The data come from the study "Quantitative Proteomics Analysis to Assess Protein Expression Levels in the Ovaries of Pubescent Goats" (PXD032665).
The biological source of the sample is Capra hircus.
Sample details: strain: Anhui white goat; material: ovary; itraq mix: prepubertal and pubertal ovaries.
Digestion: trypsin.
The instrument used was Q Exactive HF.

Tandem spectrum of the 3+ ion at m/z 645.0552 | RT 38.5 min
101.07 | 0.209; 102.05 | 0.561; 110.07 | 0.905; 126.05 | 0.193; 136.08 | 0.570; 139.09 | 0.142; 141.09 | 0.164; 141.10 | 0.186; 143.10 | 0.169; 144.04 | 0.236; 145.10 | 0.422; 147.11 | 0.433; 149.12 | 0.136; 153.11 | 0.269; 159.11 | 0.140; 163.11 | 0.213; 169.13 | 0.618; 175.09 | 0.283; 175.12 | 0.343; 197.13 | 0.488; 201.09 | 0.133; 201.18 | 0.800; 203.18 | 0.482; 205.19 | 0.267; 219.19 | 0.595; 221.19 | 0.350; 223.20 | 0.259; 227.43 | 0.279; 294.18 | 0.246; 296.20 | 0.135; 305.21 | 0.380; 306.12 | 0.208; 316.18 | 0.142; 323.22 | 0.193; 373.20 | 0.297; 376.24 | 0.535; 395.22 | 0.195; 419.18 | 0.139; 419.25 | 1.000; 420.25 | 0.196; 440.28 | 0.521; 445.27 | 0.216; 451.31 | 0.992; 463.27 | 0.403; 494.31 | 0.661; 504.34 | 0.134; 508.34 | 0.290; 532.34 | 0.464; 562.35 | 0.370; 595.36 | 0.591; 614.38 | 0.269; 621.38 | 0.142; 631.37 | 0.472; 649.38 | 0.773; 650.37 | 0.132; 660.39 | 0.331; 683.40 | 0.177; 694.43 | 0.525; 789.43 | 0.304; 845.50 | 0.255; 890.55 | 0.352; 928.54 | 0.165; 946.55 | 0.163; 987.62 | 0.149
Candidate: [+304.2054]-ASVSPVTPPVVSGK[+304.2054] (high)
Molecular formula: C73[13C]14H149N21[15N]2O25
Share of listed intensity explained: 34%
Bond coverage: 11 of 13
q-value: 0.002
Neutral mass: 1932.144 Da
Specificity: one end was not made by the enzyme
Residues the ladder does not order: P5-V6, P9-V10
Peak assignments:
101.07 | 0.209 none; 102.05 | 0.561 none; 110.07 | 0.905 none; 126.05 | 0.193 none; 136.08 | 0.570 none; 139.09 | 0.142 none; 141.09 | 0.164 none; 141.10 | 0.186 none; 143.10 | 0.169 none; 144.04 | 0.236 none; 145.10 | 0.422 none; 147.11 | 0.433 none; 149.12 | 0.136 none; 153.11 | 0.269 none; 159.11 | 0.140 none; 163.11 | 0.213 none; 169.13 | 0.618 none; 175.09 | 0.283 none; 175.12 | 0.343 none; 197.13 | 0.488 none; 201.09 | 0.133 none; 201.18 | 0.800 none; 203.18 | 0.482 none; 205.19 | 0.267 none; 219.19 | 0.595 none; 221.19 | 0.350 none; 223.20 | 0.259 none; 227.43 | 0.279 none; 294.18 | 0.246 internal PPV; 296.20 | 0.135 internal PVV; 305.21 | 0.380 intact tag; 306.12 | 0.208 none; 316.18 | 0.142 none; 323.22 | 0.193 none; 373.20 | 0.297 none; 376.24 | 0.535 b1+; 395.22 | 0.195 none; 419.18 | 0.139 none; 419.25 | 1.000 none; 420.25 | 0.196 none; 440.28 | 0.521 none; 445.27 | 0.216 b2-H2O+; 451.31 | 0.992 y1+; 463.27 | 0.403 b2+; 494.31 | 0.661 y7++; 504.34 | 0.134 none; 508.34 | 0.290 y2+; 532.34 | 0.464 none; 562.35 | 0.370 b3+; 595.36 | 0.591 y3+; 614.38 | 0.269 none; 621.38 | 0.142 a4+; 631.37 | 0.472 b4-H2O+; 649.38 | 0.773 b4+; 650.37 | 0.132 none; 660.39 | 0.331 none; 683.40 | 0.177 none; 694.43 | 0.525 y4+; 789.43 | 0.304 none; 845.50 | 0.255 b6+; 890.55 | 0.352 y6+; 928.54 | 0.165 b7-H2O+; 946.55 | 0.163 b7+; 987.62 | 0.149 none